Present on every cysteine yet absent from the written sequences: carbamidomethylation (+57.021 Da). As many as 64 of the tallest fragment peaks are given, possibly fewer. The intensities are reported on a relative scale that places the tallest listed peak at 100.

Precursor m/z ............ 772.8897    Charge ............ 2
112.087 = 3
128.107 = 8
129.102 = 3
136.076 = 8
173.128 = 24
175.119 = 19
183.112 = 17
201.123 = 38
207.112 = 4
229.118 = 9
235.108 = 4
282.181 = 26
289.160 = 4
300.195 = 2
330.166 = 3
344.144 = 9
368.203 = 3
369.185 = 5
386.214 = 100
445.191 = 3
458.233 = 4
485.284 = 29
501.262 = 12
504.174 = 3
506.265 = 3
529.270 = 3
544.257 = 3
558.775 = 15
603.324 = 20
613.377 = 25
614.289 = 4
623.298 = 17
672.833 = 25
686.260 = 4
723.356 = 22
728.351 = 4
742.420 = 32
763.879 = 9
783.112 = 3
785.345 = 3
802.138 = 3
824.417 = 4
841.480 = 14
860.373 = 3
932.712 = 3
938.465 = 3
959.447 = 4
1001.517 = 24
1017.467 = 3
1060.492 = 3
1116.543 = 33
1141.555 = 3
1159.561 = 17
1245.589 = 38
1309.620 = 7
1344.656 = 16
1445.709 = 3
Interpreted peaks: 386.214 [y3], 1245.589 [y10], 201.123 [b2], 1116.543 [y9], 742.420 [y6], 485.284 [y4], 282.181 [b3-H2O], 672.833 [y11 2+], 613.377 [y5], 1001.517 [y8], 173.128 [a2], 723.356 [y12 2+], 175.119 [y1], 183.112 [b2-H2O], 1159.561 [b10], 623.298 [y10 2+], 1344.656 [y11], 558.775 [y9 2+], 841.480 [y7], 501.262 [y8 2+], 229.118 [internal-VE], 344.144 [internal-VED], 763.879 [prec-H2O 2+], 369.185 [y3-NH3], 614.289 [y10-H2O 2+], 289.160 [y2], 445.191 [internal-TVED], 1141.555 [b10-H2O], 330.166 [internal-TVE], 504.174 [internal-VEDC], 544.257 [b5], 1060.492 [b9], 1445.709 [y12], 112.087 [R-NH3 immonium], 368.203 [y3-H2O], 785.345 [b7-H2O], 300.195 [b3]
Likeliest peptide: VTVEDCVEKVPNR
Est. probability: 0.99
Other contenders: none
Modified residues: only the fixed ones; Elemental formula: C64H109N19O23S; Monoisotopic mass: 1543.7664 Da; Precursor error: -1.0 ppm; Bonds covered: 12 of 12; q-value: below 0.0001; Organism: Caulobacter vibrioides

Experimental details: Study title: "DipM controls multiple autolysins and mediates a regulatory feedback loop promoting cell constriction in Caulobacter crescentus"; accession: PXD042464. Biological source: Caulobacter vibrioides. The sample: strain: NA1000 derivative; material: cells; extract: anti-FLAG co-immunoprecipitation after formaldehyde crosslinking. The enzyme used for digestion was trypsin. For these measurements the instrument was Q Exactive Plus and fragmentation was done by HCD.